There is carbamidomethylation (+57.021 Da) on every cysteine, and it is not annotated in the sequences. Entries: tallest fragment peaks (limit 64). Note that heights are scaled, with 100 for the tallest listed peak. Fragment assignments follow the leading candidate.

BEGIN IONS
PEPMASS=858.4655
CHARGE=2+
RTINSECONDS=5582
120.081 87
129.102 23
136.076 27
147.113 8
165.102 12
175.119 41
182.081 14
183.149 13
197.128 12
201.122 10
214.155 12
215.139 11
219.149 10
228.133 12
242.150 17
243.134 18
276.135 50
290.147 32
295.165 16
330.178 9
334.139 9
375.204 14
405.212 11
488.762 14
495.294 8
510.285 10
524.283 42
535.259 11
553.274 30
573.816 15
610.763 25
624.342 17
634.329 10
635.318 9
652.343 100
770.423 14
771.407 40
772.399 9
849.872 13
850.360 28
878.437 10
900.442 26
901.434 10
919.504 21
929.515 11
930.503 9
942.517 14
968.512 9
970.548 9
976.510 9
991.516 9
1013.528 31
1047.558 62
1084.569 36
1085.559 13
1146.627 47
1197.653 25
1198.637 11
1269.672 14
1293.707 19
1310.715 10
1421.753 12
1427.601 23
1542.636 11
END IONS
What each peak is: {"y1": 182.081, "y2": 295.165, "b5": 553.274, "b6": 652.343, "b9": 919.504, "b10^2": 488.762, "b11": 1047.558, "b11^2": 524.283, "b12": 1146.627, "b12^2": 573.816, "b13": 1293.707, "b14": 1421.753, "y3-H2O": 405.212, "b5-H2O": 535.259, "b6-H2O": 634.329, "b6-NH3": 635.318, "a6": 624.342, "internal VP": 197.128, "internal SL": 201.122, "internal QI-CO": 214.155, "internal LT": 215.139, "internal GIG": 228.133, "internal QI": 242.150, "internal FQ": 276.135, "internal VFQ": 375.204, "internal PGIGAV": 495.294, "immonium F": 120.081, "immonium Y": 136.076}
Best hit: NSLTHVPGIGAVFQIY
Posterior probability: 98%
Mods: none | Elemental formula: C80H122N20O22 | Calculated mass: 1714.9043 Da | Intensity explained: 54% | Bonds covered: 9 of 15 | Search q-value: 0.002 | Protein: Citron Rho-interacting kinase (CIT, O14578) | Specificity: one end was not made by the enzyme

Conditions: Material from Homo sapiens was analysed. The study examines how H3.3K27M oncohistones drive CREB5/ID1 expression to sustain stem-like states in diffuse intrinsic pontine glioma (DIPG) cells, and how CREB5 works with the chromatin remodeler BRG1. This dataset is an anti-Flag immunoprecipitation mass spectrometry experiment in DIPG cells, comparing a Flag-tagged bait with an empty vector control. Recorded for this sample: material: cells; extract: anti-Flag immunoprecipitation. Peptides were generated by digestion with trypsin. Acquisition details: instrument Q Exactive HF, fragmentation HCD.